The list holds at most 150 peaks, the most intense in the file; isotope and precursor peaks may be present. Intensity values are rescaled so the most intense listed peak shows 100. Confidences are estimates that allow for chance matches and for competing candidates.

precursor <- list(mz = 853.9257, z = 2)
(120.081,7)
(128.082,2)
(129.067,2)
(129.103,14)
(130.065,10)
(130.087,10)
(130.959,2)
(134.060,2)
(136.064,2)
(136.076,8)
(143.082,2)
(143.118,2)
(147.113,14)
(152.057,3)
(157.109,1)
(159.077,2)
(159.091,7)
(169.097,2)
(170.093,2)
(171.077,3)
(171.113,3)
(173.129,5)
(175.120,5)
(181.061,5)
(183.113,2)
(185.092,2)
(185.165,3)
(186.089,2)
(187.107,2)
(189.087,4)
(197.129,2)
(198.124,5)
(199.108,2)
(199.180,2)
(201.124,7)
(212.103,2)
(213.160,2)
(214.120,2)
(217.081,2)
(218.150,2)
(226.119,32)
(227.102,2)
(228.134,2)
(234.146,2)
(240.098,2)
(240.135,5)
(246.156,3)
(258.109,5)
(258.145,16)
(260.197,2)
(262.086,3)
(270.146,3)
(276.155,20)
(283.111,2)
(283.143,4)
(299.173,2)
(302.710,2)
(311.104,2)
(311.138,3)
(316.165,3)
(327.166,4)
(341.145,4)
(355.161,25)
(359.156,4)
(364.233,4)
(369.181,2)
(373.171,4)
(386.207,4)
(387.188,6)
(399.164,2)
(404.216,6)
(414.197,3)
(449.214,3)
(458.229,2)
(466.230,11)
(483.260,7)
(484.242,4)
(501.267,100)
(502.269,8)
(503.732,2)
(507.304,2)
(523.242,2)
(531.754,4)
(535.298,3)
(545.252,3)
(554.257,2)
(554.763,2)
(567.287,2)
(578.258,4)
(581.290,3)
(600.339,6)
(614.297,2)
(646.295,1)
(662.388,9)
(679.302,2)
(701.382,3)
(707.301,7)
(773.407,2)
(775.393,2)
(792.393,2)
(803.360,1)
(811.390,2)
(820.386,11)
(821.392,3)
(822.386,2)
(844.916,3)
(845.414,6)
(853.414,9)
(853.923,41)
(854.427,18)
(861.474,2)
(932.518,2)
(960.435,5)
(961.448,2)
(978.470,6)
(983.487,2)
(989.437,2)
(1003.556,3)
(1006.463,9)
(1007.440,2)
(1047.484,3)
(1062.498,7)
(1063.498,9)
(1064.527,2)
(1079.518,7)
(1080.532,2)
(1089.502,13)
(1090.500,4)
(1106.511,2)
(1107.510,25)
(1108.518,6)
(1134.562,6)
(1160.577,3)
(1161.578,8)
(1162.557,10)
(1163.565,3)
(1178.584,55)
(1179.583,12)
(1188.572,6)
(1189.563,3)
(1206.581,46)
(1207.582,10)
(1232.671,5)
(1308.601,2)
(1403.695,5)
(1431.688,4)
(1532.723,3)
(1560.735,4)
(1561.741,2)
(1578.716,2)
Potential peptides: {"RYEEELWTVPQEK": 0.99}
PTMs: none
Chemical formula: C77H115N19O25
Monoisotopic mass: 1705.8312 Da
Precursor mass error: +3.3 ppm
Backbone bonds with an ion: 10 of 12
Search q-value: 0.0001
Protein match: La-related protein 1 (larp-1, D5MCN2)
Residues: 839-851
Taxon: Caenorhabditis elegans
Precursor neutral mass: 1705.837 Da
Explained peaks:
y1-H2O 129.10
y1-NH3 130.09
immonium Y 136.08
y1 147.11
immonium W 159.09
internal TV-CO 173.13
internal TV-H2O 183.11
internal VP 197.13
internal PQ-CO 198.12
internal TV 201.12
internal PQ 226.12
internal QE-H2O 240.10
internal QE 258.11
y2-H2O 258.15
y2 276.16
internal PQE 355.16
y3-H2O 386.21
y3-NH3 387.19
y3 404.22
b3 449.21
y4-H2O 483.26
y4-NH3 484.24
y4 501.27
y4 M+1 502.27
b7++ 503.73
b8-H2O++ 545.25
b8++ 554.26
b8++ M+1 554.76
b4 578.26
y5 600.34
a5 679.30
y6 701.38
b5 707.30
a6 792.39
b6-NH3 803.36
b6 820.39
b6 M+1 821.39
parent-H2O++ 844.92
parent-NH3++ 845.41
parent++ 853.92
parent++ M+1 854.43
a7 978.47
b7-NH3 989.44
b7 1006.46
a8 1079.52
b8-H2O 1089.50
b8-H2O M+1 1090.50
b8 1107.51
b8 M+1 1108.52
a9 1178.58
a9 M+1 1179.58
b9-H2O 1188.57
b9 1206.58
b9 M+1 1207.58
a11 1403.70
b11 1431.69
y12-H2O 1532.72
b12 1560.74
b12 M+1 1561.74
Likely co-fragmented peptide: AVQVHPDSNNVM(+15.99)YFA [z=2] - b2 171.11, b3 299.17, b5 535.30, y5 646.30, b10 1062.50, b12 1308.60

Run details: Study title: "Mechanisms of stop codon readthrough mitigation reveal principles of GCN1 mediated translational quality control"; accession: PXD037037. Organisms in this study: Caenorhabditis elegans and Homo sapiens. Cleavage enzyme: trypsin. Tandem mass spectra were obtained on Q Exactive HF by means of HCD fragmentation.